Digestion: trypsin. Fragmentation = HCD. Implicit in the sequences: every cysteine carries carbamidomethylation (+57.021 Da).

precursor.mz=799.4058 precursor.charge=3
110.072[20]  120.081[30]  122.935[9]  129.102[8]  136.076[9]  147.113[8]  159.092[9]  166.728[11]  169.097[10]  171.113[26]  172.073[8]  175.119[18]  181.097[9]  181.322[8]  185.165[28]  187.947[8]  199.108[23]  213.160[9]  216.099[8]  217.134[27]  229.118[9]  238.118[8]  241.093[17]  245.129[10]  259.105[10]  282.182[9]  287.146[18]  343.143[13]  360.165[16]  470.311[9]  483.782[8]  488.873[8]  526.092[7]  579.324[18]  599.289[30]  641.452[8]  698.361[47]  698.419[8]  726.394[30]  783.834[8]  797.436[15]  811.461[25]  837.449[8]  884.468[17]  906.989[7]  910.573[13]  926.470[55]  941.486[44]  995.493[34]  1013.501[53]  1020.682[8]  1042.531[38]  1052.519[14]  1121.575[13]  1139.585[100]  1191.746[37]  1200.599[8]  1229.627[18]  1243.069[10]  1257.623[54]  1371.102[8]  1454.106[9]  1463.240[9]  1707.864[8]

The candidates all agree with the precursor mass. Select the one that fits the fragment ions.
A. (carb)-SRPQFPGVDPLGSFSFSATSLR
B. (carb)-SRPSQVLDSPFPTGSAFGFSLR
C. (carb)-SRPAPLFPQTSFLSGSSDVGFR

B, i.e. (carb)-SRPSQVLDSPFPTGSAFGFSLR.

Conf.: 0.99
Annotated peaks:
ion	m/z
y1	175.119
y5	579.324
y6	726.394
y7	797.436
y8	884.468
y9	941.486
y10	1042.531
y11	1139.585
b2	287.146
b5	599.289
b6	698.361
b8	926.470
b9	1013.501
b11	1257.623
y11-H2O	1121.575
b9-H2O	995.493
a11	1229.627
int PT-CO	171.113
int PT-H2O	181.097
int VL-CO	185.165
int PT	199.108
int VL	213.160
int SQ	216.099
int PF-CO	217.134
int LD	229.118
int PF	245.129
F immonium	120.081